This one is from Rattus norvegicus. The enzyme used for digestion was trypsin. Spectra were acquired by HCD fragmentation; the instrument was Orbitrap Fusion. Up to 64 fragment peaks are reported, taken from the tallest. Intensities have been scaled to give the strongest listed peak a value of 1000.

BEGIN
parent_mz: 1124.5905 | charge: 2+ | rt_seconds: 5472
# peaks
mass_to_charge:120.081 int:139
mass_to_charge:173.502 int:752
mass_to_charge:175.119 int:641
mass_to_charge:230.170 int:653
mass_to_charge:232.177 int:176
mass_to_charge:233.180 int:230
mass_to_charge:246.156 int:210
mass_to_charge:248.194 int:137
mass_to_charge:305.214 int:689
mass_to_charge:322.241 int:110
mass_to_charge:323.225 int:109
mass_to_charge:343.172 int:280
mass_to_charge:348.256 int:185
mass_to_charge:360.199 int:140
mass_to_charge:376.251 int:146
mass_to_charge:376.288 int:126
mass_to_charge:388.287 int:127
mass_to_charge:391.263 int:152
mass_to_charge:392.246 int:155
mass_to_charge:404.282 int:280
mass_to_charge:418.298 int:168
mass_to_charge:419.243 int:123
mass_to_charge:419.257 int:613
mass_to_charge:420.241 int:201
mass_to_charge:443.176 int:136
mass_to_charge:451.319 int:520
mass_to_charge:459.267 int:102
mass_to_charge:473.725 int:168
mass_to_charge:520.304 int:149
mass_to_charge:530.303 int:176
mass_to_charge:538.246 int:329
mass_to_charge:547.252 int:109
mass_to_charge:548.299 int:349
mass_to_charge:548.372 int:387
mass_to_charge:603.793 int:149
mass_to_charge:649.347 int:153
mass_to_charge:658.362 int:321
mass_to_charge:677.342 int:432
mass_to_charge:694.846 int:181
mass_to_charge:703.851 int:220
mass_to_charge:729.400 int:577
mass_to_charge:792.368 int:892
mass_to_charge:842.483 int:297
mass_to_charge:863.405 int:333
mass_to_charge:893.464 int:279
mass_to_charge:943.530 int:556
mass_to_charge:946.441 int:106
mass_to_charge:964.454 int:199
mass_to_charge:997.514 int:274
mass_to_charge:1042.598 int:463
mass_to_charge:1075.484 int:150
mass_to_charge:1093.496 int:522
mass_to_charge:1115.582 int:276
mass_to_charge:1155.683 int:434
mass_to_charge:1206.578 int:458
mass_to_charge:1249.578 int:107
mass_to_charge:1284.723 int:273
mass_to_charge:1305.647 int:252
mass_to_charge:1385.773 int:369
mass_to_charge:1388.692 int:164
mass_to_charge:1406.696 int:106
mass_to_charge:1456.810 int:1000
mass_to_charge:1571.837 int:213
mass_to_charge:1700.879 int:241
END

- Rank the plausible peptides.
  [TMTpro]-NEEDATELVTLAQAVNAR
Chance of being right: 99%

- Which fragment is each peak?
  175.119  y1
246.156  y2
305.214  cleaved tag
343.172  y3-17
360.199  y3
391.263  a1
419.257  b1
459.267  y4
520.304  a2
530.303  y5
548.299  b2
649.347  a3
658.362  y6
677.342  b3
729.400  y7
792.368  b4
842.483  y8
863.405  b5
943.530  y9
946.441  b6-18
964.454  b6
1042.598  y10
1075.484  b7-18
1093.496  b7
1115.582  precursor-18(2+)
1155.683  y11
1206.578  b8
1284.723  y12
1305.647  b9
1385.773  y13
1388.692  b10-18
1406.696  b10
1456.810  y14
1571.837  y15
1700.879  y16

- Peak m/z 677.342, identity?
  m/z: 677.342 | Ion: b3 | Description: the first 3 residues (NEE), charge 1+

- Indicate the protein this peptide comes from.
  Ubiquitin-like modifier-activating enzyme 1 (Uba1, Q5U300), residues 351 to 368.

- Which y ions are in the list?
  y1, y2, y3, y4, y5, y6, y7, y8, y9, y10, y11, y12, y13, y14, y15 and y16.